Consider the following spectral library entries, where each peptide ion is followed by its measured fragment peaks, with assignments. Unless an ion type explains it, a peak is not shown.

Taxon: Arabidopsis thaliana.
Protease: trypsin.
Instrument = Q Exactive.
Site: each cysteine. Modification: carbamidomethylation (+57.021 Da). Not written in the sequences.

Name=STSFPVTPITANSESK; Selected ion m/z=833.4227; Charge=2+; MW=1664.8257
M/Z	norm. int.	label
405.175	5	b4-H2O
473.742	3	y9^2
524.269	3	y10^2
564.263	4	y5
613.324	3	y12-H2O^2
622.329	8	y12^2
635.300	3	y6
695.865	4	y13^2
736.348	10	y7
849.437	1	y8
928.466	3	y9-H2O
946.486	53	y9
1047.533	31	y10
1146.602	10	y11
1225.639	6	y12-H2O
1243.655	100	y12
Estimated probability: 99%